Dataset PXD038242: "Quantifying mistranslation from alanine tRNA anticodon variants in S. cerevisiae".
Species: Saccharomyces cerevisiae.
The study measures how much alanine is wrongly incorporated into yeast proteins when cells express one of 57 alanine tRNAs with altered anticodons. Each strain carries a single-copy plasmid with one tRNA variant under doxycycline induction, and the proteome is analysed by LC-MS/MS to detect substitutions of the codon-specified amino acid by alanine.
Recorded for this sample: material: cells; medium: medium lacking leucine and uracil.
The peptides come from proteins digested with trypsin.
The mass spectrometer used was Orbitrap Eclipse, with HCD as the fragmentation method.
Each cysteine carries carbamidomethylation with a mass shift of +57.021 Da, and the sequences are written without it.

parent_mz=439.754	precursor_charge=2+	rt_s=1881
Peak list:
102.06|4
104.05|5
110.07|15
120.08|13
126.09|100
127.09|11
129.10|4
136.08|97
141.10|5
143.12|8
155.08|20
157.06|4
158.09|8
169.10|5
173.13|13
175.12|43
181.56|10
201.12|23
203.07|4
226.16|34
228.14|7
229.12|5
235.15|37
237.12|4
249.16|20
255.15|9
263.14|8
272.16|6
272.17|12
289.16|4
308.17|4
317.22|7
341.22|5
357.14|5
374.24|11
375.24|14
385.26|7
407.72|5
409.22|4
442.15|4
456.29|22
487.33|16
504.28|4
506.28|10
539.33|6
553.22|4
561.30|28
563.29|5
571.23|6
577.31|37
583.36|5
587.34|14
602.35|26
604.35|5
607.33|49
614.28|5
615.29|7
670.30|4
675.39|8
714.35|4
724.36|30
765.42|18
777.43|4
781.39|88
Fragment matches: 317.22 -> y2 +K(ac)K, 374.24 -> y3 +G, 487.33 -> y4 +L, 602.35 -> y5 +D, 765.42 -> y6 +Y, 129.10 -> y1-18, 249.16 -> a2, 126.09 -> imm. K(ac)-17, 136.08 -> imm. Y, 143.12 -> imm. K(ac)
Top hit: IYDLGK(ac)K (0.90); IYDLGKK(ac) (0.05)
Localization is not certain.
Chemical formula: C41H67N9O12; Calculated monoisotopic mass: 877.4909 Da; Matched intensity: 30%; Protein's organism: Saccharomyces cerevisiae; Neutral mass: 877.493 Da; Stretches of unproven order: K6-K7